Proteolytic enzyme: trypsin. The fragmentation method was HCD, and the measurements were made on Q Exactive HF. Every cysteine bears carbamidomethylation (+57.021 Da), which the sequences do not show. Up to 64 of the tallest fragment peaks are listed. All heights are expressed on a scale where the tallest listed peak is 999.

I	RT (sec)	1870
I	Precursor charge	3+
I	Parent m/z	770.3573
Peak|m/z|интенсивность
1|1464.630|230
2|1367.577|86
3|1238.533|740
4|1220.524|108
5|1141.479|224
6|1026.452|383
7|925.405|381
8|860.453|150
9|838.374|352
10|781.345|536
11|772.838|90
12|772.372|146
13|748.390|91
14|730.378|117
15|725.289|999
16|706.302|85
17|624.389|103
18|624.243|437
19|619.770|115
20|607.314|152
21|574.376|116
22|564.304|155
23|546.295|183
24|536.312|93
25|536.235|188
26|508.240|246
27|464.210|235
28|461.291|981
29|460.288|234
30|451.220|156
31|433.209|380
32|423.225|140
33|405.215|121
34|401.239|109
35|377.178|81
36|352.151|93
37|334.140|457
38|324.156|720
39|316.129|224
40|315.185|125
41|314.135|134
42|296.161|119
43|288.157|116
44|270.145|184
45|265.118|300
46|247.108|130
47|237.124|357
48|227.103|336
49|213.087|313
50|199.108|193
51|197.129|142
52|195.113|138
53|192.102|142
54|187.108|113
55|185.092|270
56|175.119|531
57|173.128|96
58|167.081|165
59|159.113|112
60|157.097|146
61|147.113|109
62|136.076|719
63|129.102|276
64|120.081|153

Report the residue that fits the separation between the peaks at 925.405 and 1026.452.
They sit 101.047 apart, and that matches threonine (T) (residue mass 101.048).

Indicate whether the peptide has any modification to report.
No.

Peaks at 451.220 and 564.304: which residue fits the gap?
gap=113.084; residue=leucine or isoleucine (L/I); residue mass=113.084

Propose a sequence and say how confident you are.
YTSVLPSPPEPDTSLTCSSDR
ID confidence: 99%

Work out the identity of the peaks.
136.076 Y immonium; 157.097 internal PS-28; 159.113 internal SV-28; 167.081 internal PS-18; 175.119 y1; 185.092 internal PS; 187.108 internal SV; 195.113 internal PP; 199.108 internal PE-28; 213.087 internal PD; 227.103 internal PE; 237.124 a2; 247.108 b2-18; 265.118 b2; 270.145 internal TSV-18; 288.157 internal TSV; 314.135 internal PDT; 324.156 a3; 334.140 b3-18; 352.151 b3; 377.178 y3; 401.239 internal TSVL; 423.225 a4; 433.209 b4-18; 451.220 b4; 464.210 y4; 508.240 internal PSPPE; 536.235 internal PPEPD; 536.312 a5; 546.295 b5-18; 564.304 b5; 619.770 y11^2+; 624.243 y5; 725.289 y6; 730.378 b7-18; 748.390 b7; 772.838 y14-17^2+; 781.345 y14^2+; 838.374 y7; 925.405 y8; 1026.452 y9; 1141.479 y10; 1220.524 y11-18; 1238.533 y11; 1367.577 y12; 1464.630 y13

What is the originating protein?
CUB and zona pellucida like domains 1 (CUZD1, A0A8V0X6T3), residues 257 to 277.

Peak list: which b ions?
b2, b3, b4, b5 and b7.

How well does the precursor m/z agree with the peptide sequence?
The theoretical m/z is 770.3582, which gives an error of -1.2 ppm.